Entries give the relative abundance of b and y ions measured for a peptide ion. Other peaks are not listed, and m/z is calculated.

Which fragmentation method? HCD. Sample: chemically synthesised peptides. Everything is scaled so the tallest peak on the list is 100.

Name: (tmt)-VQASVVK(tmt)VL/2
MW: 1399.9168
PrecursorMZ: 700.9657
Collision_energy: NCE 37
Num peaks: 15
231.170 8 y2+
329.239 100 b1+
457.297 30 b2+
528.334 16 b3+
585.884 54 b7++
588.428 24 y3+
615.366 22 b4+
635.418 25 b8++
687.497 17 y4+
714.435 25 b5+
786.565 5 y5+
813.503 20 b6+
873.597 10 y6+
944.634 10 y7+
1072.693 17 y8+

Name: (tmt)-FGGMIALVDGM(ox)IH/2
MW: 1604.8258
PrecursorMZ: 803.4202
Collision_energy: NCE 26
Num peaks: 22
156.077 100 y1+
269.161 32 y2+
377.239 8 b1+
416.196 3 y3+
434.260 2 b2+
473.218 44 y4+
491.282 2 b3+
588.245 18 y5+
622.322 6 b4+
687.313 8 y6+
735.406 15 b5+
800.397 6 y7+
806.443 23 b6+
871.434 6 y8+
919.527 24 b7+
984.518 2 y9+
1018.596 19 b8+
1133.623 32 b9+
1190.644 6 b10+
1229.602 3 y12+
1337.679 17 b11+
1450.764 25 b12+

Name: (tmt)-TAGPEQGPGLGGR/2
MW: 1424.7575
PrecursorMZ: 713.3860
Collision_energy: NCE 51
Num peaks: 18
175.119 48 y1+
232.140 10 y2+
278.664 3 y6++
289.162 16 y3+
307.174 2 y7++
331.218 71 b1+
402.246 53 y4+
435.725 3 y9++
459.276 100 b3+
556.329 22 b4+
613.342 20 y7+
685.372 35 b5+
741.400 13 y8+
813.430 12 b6+
870.443 15 y9+
967.505 4 b8+
1024.526 4 b9+
1095.554 4 y12+

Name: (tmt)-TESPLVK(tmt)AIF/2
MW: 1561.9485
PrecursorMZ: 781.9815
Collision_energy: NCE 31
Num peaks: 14
331.218 9 b1+
460.260 22 b2+
547.292 22 b3+
607.381 34 b7++
642.900 73 b8++
699.442 100 b9++
707.465 17 y4+
757.429 11 b5+
806.534 7 y5+
856.498 14 b6+
919.618 2 y6+
1016.671 24 y7+
1103.703 17 y8+
1232.745 8 y9+

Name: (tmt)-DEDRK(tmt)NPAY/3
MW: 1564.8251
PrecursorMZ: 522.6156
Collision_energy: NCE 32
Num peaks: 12
182.081 25 y1+
345.197 40 b1+
350.171 28 y3+
373.188 16 b4++
474.240 60 b2+
489.290 82 y6++
546.804 100 y7++
551.816 12 b5++
589.267 63 b3+
608.838 16 b6++
611.325 86 y8++
821.472 16 y5+

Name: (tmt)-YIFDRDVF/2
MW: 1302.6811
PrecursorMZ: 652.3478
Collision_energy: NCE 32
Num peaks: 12
166.086 7 y1+
393.234 18 b1+
462.761 12 b5++
506.318 18 b2+
520.274 100 b6++
536.283 40 y4+
569.808 24 b7++
651.310 5 y5+
653.386 17 b3+
768.413 46 b4+
798.378 14 y6+
911.462 27 y7+

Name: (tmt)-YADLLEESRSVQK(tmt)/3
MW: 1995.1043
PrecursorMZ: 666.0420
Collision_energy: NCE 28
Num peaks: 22
252.671 2 y2++
376.276 14 y1+
393.234 10 b1+
464.271 4 b2+
467.288 100 y6++
504.334 14 y2+
531.809 27 y7++
579.298 41 b3+
596.330 4 y8++
603.403 8 y3+
652.872 4 y9++
653.846 16 b9++
690.435 18 y4+
692.382 10 b4+
697.362 3 b10++
709.414 64 y10++
766.928 5 y11++
802.446 11 y12++
805.466 10 b5+
810.925 5 b12++
934.508 14 b6+
1063.551 14 b7+

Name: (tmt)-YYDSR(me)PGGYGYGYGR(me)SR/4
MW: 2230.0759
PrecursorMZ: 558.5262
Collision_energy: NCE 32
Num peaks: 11
393.234 1 b1+
435.211 2 y12+++
464.740 2 b5++
465.233 1 y8++
520.927 100 y14+++
559.269 46 y15+++
603.786 1 y11++
652.313 10 y12++
671.324 32 b3+
680.330 3 b10++
790.373 2 b12++

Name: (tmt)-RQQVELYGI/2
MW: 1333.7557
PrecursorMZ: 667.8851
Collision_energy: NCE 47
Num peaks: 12
132.102 17 y1+
189.123 16 y2+
352.187 2 y3+
371.232 19 b4++
386.271 20 b1+
435.753 100 b5++
492.295 7 b6++
514.330 24 b2+
642.388 14 b3+
741.457 9 b4+
870.500 41 b5+
983.584 4 b6+

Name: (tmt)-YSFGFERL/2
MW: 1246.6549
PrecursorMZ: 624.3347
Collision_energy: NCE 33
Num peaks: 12
132.102 10 y1+
288.203 50 y2+
393.234 40 b1+
480.266 30 b2+
558.787 100 b7++
621.336 14 y5+
627.334 28 b3+
684.355 75 b4+
768.404 22 y6+
831.424 72 b5+
855.436 58 y7+
960.466 58 b6+

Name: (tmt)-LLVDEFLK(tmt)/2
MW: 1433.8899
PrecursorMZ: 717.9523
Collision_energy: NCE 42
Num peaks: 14
343.254 100 b1+
376.276 47 y1+
456.338 55 b2+
489.360 25 y2+
555.407 16 b3+
636.428 18 y3+
670.434 44 b4+
765.471 26 y4+
799.476 30 b5+
880.498 20 y5+
946.545 19 b6+
979.566 8 y6+
1059.629 5 b7+
1092.650 8 y7+

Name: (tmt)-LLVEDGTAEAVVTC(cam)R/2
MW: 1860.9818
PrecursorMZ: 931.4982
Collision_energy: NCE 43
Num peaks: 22
175.119 63 y1+
335.150 9 y2+
343.254 100 b1+
436.197 7 y3+
456.338 58 b2+
535.266 6 y4+
555.407 27 b3+
634.334 3 y5+
684.449 17 b4+
705.371 12 y6+
799.476 19 b5+
834.414 2 y7+
856.498 12 b6+
905.451 2 y8+
957.545 10 b7+
1006.499 1 y9+
1028.583 7 b8+
1063.520 15 y10+
1157.625 6 b9+
1178.547 2 y11+
1228.662 2 b10+
1406.658 2 y13+

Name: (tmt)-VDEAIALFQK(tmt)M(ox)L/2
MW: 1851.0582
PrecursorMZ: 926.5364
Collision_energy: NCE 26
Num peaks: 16
329.239 55 b1+
444.266 100 b2+
573.308 53 b3+
636.395 25 y3+
644.345 39 b4+
757.429 64 b5+
764.454 24 y4+
787.471 80 b10++
828.466 72 b6+
860.989 88 b11++
911.522 56 y5+
941.551 57 b7+
1024.606 35 y6+
1088.619 27 b8+
1095.643 46 y7+
1408.807 28 y10+

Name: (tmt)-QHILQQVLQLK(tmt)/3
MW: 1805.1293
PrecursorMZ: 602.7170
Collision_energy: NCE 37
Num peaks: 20
248.147 13 b2++
304.690 45 b3++
358.229 16 b1+
361.232 29 b4++
376.276 68 y1+
425.261 82 b5++
489.290 100 b6++
489.360 66 y2+
495.288 87 b2+
538.824 21 b7++
608.372 55 b3+
617.418 66 y3+
721.456 53 b4+
730.502 82 y4+
829.571 21 y5+
849.514 29 b5+
957.629 8 y6+
977.573 13 b6+
1076.641 5 b7+
1085.688 3 y7+